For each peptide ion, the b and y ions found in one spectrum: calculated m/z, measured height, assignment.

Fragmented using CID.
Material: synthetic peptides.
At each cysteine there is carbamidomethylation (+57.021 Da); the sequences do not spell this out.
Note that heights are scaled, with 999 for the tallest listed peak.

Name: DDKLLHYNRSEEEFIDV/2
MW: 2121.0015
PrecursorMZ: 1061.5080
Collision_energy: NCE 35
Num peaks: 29
472.2402 30 b(4)
585.3243 40 b(5)
622.3083 10 y(5)
686.3362 20 b(11)^2
700.8201 30 y(11)^2
722.3832 70 b(6)
751.3509 50 y(6)
815.3788 200 b(13)^2
825.8915 20 y(13)^2
880.3934 110 y(7)
882.4336 10 y(14)^2
885.4465 50 b(7)
888.9130 619 b(14)^2
945.4550 999 b(15)^2
946.4811 360 y(15)^2
967.4255 10 y(8)
999.4894 30 b(8)
1002.9685 919 b(16)^2
1003.9945 240 y(16)^2
1123.5266 30 y(9)
1155.5906 30 b(9)
1237.5696 60 y(10)
1371.6652 50 b(11)
1400.6328 80 y(11)
1500.7078 50 b(12)
1537.6918 130 y(12)
1629.7504 30 b(13)
1650.7759 40 y(13)
1763.8599 10 y(14)

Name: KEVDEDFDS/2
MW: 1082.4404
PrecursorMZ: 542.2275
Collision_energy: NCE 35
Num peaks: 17
221.0768 188 y(2)
258.1448 29 b(2)
357.2133 217 b(3)
358.6585 29 b(6)^2
368.1452 43 y(3)
432.1927 87 b(7)^2
472.2402 188 b(4)
483.1722 188 y(4)
489.7062 999 b(8)^2
601.2828 319 b(5)
612.2148 87 y(5)
716.3098 391 b(6)
727.2417 145 y(6)
826.3101 43 y(7)
863.3781 594 b(7)
955.3527 43 y(8)
978.4051 767 b(8)

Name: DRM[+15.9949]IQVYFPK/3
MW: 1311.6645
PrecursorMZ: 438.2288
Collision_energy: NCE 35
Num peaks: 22
136.5713 10 b(2)^2
210.0890 20 b(3)^2
244.1656 60 y(2)
266.6310 80 b(4)^2
272.1353 20 b(2)
277.6523 80 y(4)^2
327.1865 130 y(5)^2
330.6603 889 b(5)^2
380.1945 579 b(6)^2
391.2340 320 y(3)
419.1707 130 b(3)
447.7578 40 y(7)^2
461.7262 90 b(7)^2
521.2755 20 y(8)^2
532.2548 310 b(4)
535.2604 40 b(8)^2
554.2973 789 y(4)
583.7868 20 b(9)^2
653.3657 999 y(5)
660.3134 230 b(5)
759.3818 60 b(6)
781.4243 100 y(6)